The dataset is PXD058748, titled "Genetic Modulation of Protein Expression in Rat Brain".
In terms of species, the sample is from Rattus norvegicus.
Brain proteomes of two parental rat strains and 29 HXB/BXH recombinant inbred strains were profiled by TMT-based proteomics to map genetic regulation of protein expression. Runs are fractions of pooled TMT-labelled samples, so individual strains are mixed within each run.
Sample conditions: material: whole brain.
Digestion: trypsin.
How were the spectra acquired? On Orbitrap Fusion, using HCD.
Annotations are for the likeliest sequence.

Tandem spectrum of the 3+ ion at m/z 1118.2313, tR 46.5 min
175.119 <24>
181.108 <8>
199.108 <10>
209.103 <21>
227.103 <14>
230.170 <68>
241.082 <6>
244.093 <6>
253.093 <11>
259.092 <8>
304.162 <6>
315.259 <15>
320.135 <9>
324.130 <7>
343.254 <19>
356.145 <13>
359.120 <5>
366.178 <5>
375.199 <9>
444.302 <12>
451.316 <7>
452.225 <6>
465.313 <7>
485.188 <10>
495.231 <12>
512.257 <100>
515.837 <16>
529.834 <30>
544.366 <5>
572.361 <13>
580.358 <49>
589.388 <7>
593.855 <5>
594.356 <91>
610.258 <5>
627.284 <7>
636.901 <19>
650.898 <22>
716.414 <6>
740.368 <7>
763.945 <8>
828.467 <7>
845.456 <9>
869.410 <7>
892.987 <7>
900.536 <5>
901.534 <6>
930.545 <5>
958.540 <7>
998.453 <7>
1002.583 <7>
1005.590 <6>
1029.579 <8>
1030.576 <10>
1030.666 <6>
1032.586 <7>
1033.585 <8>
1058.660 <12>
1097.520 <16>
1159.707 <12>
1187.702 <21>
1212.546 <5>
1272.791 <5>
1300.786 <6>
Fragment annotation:
- 175.119: y1 +R
- 304.162: y2 +E
- 375.199: y3 +A
- 512.257: y4 +H
- 627.284: y5 +D
- 740.368: y6 +I
- 869.410: y7 +E
- 998.453: y8 +E
- 1097.520: y9 +V
- 1212.546: y10 +D
- 343.254: b1 +[TMT6plex]-L
- 444.302: b2 +T
- 572.361: b3 +Q
- 465.313: b4²⁺ +K[TMT6plex]
- 1058.660: b5 +E
- 529.834: b5²⁺
- 1187.702: b6 +E
- 594.356: b6²⁺
- 1300.786: b7 +I
- 650.898: b7²⁺
- 763.945: b9²⁺ +PE
- 828.467: b10²⁺ +E
- 892.987: b11²⁺ +E
- 495.231: y4-NH3
- 610.258: y5-NH3
- 315.259: a1
- 544.366: a3
- 1030.666: a5
- 1159.707: a6
- 1272.791: a7
- 181.108: internal-HA-CO
- 199.108: internal-PE-CO
- 209.103: internal-HA
- 227.103: internal-PE
- 241.082: internal-EE-H2O
- 244.093: internal-NE
- 253.093: internal-DH
- 259.092: internal-EE
- 324.130: internal-DHA
- 356.145: internal-PEE
- 359.120: internal-NED
- 366.178: internal-IDH
- 485.188: internal-PEEE
- 716.414: internal-TQK[TMT6plex]E
- 230.170: whole tag
Likeliest peptide: [TMT6plex]-LTQK[TMT6plex]EEIPEEELNEDVEEIDHAER (very high)
Mods: a TMT 6/10/11-plex tag on the N-terminus and a TMT 6/10/11-plex tag on K4 | Theoretical neutral mass: 3351.6724 Da | Error: -0.1 ppm | Backbone bonds with an ion: 20 of 23 | Source protein: Plasma membrane calcium-transporting ATPase 2 (Atp2b2, P11506) | Taxon: Rattus norvegicus | Neutral mass: 3351.672 Da